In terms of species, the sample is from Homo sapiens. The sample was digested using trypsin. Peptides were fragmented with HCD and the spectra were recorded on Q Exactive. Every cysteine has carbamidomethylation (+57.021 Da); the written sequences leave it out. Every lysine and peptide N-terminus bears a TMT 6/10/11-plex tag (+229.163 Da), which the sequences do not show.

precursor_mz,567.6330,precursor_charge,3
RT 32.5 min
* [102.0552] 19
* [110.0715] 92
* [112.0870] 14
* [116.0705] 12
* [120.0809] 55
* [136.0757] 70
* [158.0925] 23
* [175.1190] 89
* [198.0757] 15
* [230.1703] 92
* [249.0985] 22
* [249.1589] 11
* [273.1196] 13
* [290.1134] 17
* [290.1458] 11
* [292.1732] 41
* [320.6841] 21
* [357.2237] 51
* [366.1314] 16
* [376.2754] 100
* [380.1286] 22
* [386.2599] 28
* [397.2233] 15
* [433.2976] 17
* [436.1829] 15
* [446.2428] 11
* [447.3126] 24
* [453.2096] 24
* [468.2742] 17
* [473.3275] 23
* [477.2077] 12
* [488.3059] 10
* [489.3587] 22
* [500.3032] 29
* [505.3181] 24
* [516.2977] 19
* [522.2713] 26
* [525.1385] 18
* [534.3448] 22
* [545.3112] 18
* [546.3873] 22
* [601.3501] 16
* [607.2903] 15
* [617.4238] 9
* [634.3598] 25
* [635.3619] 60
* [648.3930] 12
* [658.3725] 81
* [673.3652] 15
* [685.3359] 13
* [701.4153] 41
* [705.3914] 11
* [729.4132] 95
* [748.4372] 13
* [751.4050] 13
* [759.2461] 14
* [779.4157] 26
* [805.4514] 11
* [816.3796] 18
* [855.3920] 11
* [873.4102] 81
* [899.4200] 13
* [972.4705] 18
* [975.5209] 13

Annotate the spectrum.
175.1190 y1 +R | 290.1458 y2 +D | 453.2096 y3 +Y | 873.4102 y7 | 972.4705 y8 +V | 386.2599 b2 +GV | 500.3032 b3 +N | 601.3501 b4 +T | 658.3725 b5 +G | 729.4132 b6 +A | 158.0925 y1-NH3 | 273.1196 y2-NH3 | 436.1829 y3-NH3 | 855.3920 y7-H2O | 701.4153 a6 | 112.0870 Imm-R-NH3 | 136.0757 Imm-Y | 230.1703 tag ion

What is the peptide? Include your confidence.
- GVNTGAVGSYIYDR: almost certain, 99%

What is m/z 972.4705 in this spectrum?
That peak, m/z 972.4705, is y8: the last 8 residues (VGSYIYDR), charge 1+.